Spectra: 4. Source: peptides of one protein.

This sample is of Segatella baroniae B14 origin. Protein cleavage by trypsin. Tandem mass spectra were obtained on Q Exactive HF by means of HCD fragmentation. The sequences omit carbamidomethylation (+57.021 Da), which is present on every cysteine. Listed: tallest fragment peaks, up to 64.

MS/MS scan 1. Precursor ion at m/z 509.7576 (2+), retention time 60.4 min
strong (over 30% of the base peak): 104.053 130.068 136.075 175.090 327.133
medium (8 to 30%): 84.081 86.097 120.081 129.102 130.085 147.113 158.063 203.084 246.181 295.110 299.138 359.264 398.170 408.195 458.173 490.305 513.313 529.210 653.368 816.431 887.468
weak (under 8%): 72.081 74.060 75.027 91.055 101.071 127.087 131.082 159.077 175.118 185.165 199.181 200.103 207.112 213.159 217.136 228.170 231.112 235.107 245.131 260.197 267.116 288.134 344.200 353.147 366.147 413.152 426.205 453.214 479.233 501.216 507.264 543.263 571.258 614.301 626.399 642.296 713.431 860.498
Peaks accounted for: y1 +K at 147.113 | y2 +V at 246.181 | y3 +I at 359.264 | y4 +M at 490.305 | y5 +Y at 653.368 | y6 +Y at 816.431 | y7 +A at 887.468 | b2 +MA at 203.084 | b3 +Y at 366.147 | b4 +Y at 529.210 | y1-H2O at 129.102 | y1-NH3 at 130.085 | y2-H2O at 228.170 | a2 at 175.090 | a4 at 501.216 | int IV-CO at 185.165 | int AY-CO at 207.112 | int IV at 213.159 | int MI-CO at 217.136 | int AY at 235.107 | int MI at 245.131 | int YM-CO at 267.116 | int YM at 295.110 | int YY-CO at 299.138 | int YY at 327.133 | int MIV at 344.200 | int AYY at 398.170 | int YMI at 408.195 | int YYM at 458.173 | int YMIV at 507.264 | int YYMI at 571.258 | Imm-V at 72.081 | Imm-K-NH3 at 84.081 | Imm-L/I at 86.097 | Imm-M at 104.053 | Imm-Y at 136.075
Assignment: MAYYMIVK, probability 99%
Another precursor seems to contribute: GTFSLPIQR (2+), giving b2 at 159.077 | y1 at 175.118 | y4 at 513.313 | y5 at 626.399 | y6 at 713.431 | y7 at 860.498

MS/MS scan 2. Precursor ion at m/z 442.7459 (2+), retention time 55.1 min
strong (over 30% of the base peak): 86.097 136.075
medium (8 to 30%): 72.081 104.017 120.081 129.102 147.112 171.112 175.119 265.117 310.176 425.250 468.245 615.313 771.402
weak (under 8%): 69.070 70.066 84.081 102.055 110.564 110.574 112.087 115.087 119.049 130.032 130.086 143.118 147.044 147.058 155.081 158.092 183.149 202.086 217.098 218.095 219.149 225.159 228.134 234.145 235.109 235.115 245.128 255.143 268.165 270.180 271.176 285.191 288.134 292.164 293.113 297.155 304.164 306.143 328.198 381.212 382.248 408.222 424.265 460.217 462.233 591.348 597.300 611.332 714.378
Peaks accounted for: y1 +K at 147.112 | y2 +Y at 310.176 | y3 +A at 381.212 | y4 +S at 468.245 | y5 +F at 615.313 | y6 +V at 714.378 | y7 +G at 771.402 | b2 +IG at 171.112 | b3 +V at 270.180 | y1-H2O at 129.102 | y1-NH3 at 130.086 | y2-H2O at 292.164 | y5-H2O at 597.300 | a2 at 143.118 | int FS-H2O at 217.098 | int FS at 235.109 | int FSA-H2O at 288.134 | int GVF at 304.164 | int FSA at 306.143 | Imm-V at 72.081 | Imm-K-NH3 at 84.081 | Imm-L/I at 86.097 | Imm-F at 120.081 | Imm-Y at 136.075
Assignment: IGVFSAYK, probability 99%

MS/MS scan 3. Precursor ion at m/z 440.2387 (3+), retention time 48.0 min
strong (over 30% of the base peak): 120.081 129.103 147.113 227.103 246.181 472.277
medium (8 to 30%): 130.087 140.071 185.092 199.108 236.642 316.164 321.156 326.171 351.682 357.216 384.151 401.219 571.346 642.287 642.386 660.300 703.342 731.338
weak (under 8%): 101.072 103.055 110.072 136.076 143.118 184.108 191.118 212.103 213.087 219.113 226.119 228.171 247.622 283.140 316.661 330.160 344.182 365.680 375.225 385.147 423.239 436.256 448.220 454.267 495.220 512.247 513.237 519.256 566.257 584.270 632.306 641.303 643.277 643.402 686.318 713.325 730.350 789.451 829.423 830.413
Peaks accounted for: y1 +K at 147.113 | y2 +V at 246.181 | y3 +E at 375.225 | y4 +P at 472.277 | y4^2 at 236.642 | y5 +V at 571.346 | y6 +A at 642.386 | y7 +F at 789.451 | y1-H2O at 129.103 | y1-NH3 at 130.087 | y2-H2O at 228.171 | y3-H2O at 357.216 | y4-H2O at 454.267 | b2-H2O at 212.103 | b2-NH3 at 213.087 | b4-H2O at 384.151 | b5-H2O at 512.247 | b6-NH3 at 660.300 | b6-H2O^2 at 330.160 | b7-H2O at 730.350 | b7-NH3 at 731.338 | b7-H2O^2 at 365.680 | b8-H2O at 829.423 | b8-NH3 at 830.413 | a1 at 101.072 | int FA-CO at 191.118 | int PE-CO at 199.108 | int FA at 219.113 | int PE at 227.103 | int VPE at 326.171 | int GDKF at 448.220 | Imm-F at 120.081
Assignment: QTGDKFAVPEVK, probability 99%

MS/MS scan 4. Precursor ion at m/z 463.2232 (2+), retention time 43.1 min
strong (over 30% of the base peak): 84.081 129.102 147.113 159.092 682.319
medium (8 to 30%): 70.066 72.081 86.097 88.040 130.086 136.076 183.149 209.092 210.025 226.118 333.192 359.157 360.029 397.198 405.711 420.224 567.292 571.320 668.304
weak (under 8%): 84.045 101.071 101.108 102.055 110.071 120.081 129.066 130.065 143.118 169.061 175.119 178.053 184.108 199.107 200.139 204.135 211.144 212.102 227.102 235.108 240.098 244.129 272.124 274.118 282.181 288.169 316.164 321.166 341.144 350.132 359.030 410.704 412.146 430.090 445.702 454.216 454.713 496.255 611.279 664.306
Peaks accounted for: y1 +K at 147.113 | y2 +W at 333.192 | y3 +S at 420.224 | y4 +F at 567.292 | y5 +D at 682.319 | y6^2 +K at 405.711 | b2 +DK at 244.129 | b3 +D at 359.157 | y1-H2O at 129.102 | y1-NH3 at 130.086 | y2-NH3 at 316.164 | y5-H2O at 664.306 | y6-NH3^2 at 397.198 | b2-H2O at 226.118 | b2-NH3 at 227.102 | b3-H2O at 341.144 | a1 at 88.040 | precursor-H2O^2 at 454.216 | precursor-NH3^2 at 454.713 | int DFS at 350.132 | Imm-K-NH3 at 84.081 | Imm-K at 101.108 | Imm-F at 120.081 | Imm-W at 159.092
Assignment: DKDFSWK, probability 99%

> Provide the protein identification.
Dipeptidase (PBR_2039, D8DWK5).

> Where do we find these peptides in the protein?
IGVFSAYK (183-190), DKDFSWK (213-219), MAYYMIVK (472-479), QTGDKFAVPEVK (520-531).

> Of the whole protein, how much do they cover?
35 of 532 residues covered (7%).